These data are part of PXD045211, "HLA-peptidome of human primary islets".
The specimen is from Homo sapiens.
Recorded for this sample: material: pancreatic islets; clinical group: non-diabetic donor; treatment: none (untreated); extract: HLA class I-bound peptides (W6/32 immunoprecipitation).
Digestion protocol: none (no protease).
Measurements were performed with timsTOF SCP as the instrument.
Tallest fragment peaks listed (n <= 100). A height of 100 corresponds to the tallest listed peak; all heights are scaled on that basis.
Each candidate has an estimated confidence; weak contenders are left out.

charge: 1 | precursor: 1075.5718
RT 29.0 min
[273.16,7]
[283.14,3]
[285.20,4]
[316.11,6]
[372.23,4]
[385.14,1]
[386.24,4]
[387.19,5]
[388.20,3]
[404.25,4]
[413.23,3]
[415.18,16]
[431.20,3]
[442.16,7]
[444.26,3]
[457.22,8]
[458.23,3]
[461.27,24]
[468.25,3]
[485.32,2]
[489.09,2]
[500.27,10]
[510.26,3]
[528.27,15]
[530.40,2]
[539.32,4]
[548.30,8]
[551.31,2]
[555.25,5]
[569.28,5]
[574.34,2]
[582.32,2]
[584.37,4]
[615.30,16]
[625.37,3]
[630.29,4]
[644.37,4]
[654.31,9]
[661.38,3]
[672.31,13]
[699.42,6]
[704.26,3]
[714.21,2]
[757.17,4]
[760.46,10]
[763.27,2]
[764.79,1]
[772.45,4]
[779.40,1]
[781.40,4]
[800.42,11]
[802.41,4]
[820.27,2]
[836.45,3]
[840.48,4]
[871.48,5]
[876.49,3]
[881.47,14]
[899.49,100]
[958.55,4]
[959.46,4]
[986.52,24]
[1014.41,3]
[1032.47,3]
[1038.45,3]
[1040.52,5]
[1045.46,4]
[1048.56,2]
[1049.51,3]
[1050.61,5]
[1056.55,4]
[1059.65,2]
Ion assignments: y4+ = 404.25; y5+ = 461.27; y6+ = 548.30; y7+ = 661.38; y8+ = 760.46; b3+ = 316.11; b4+ = 415.18; b5+ = 528.27; b6+ = 615.30; b7+ = 672.31; b8+ = 800.42; b9+ = 899.49; b10+ = 986.52; y4-H2O+ = 386.24; y5-NH3+ = 444.26; y7-NH3+ = 644.37; b5-H2O+ = 510.26; b7-H2O+ = 654.31; b9-H2O+ = 881.47; a4+ = 387.19; a5+ = 500.27; SGK internal = 273.16; GKV internal = 285.20; SGKV internal = 372.23
Proposed sequence: AEDVLSGKVSA
Probability correct: 99%
Formula: C45H78N12O18 | Calculated monoisotopic mass: 1074.5557 Da | Backbone bonds with an ion: 8 of 10 | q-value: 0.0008 | Observed mass: 1074.565 Da | Residues whose order the peaks leave open: A1-D3